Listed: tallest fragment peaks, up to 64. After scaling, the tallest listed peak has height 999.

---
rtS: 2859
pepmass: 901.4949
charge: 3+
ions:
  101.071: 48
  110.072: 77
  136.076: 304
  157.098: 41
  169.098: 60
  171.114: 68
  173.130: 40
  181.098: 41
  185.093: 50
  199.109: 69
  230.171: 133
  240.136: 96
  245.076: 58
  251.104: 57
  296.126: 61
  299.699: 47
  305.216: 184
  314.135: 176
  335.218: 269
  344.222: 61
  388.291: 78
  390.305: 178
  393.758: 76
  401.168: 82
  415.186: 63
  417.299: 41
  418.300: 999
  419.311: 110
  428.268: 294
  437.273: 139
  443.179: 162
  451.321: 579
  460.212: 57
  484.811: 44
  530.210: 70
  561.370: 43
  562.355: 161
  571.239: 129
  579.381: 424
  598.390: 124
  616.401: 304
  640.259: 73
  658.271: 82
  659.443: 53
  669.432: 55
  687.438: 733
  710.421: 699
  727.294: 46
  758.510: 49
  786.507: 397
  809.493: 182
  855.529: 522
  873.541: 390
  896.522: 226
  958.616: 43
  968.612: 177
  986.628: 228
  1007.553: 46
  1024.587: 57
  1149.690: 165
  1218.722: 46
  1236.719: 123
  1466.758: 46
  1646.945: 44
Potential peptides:
* [+304.2071]-LPTAVSLYSPTDEQSVMQK[+304.2071], 0.99
Modified residues: a TMTpro tag on the N-terminus and a TMTpro tag on K19; Theoretical neutral mass: 2701.4494 Da; Precursor mass error: +5.0 ppm; Share of listed intensity explained: 81%; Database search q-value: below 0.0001; Protein: Protein piccolo (Pclo, Q9QYX7); Species: Mus musculus; Order taken from the database: P2-T3, P10-E13
Ions assigned: Imm-Q at 101.071; Imm-Y at 136.076; int(SP-CO) at 157.098; int(AV) at 171.114; int(PT-H2O) at 181.098; int(SP) at 185.093; int(PT) at 199.109; int(DE) at 245.076; int(YS) at 251.104; int(PTD-H2O) at 296.126; intact tag at 305.216; int(PTD) at 314.135; a1 at 390.305; int(SPTD) at 401.168; b1 at 418.300; int(PTDE) at 443.179; y1 at 451.321; y2-H2O at 561.370; y2-NH3 at 562.355; int(PTDEQ) at 571.239; y2 at 579.381; b3-H2O at 598.390; b3 at 616.401; int(PTDEQS) at 658.271; a4 at 659.443; b4-H2O at 669.432; b4 at 687.438; y3 at 710.421; a5 at 758.510; b5 at 786.507; y4 at 809.493; b6-H2O at 855.529; b6 at 873.541; y5 at 896.522; b7-H2O at 968.612; b7 at 986.628; y6-NH3 at 1007.553; y6 at 1024.587; b8 at 1149.690; b9 at 1236.719; y10 at 1466.758

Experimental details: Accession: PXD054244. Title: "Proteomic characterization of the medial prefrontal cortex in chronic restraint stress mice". Organism of origin: Mus musculus. Conditions of this sample: material: medial prefrontal cortex. Proteolytic enzyme: trypsin. Instrument | Orbitrap Fusion Lumos.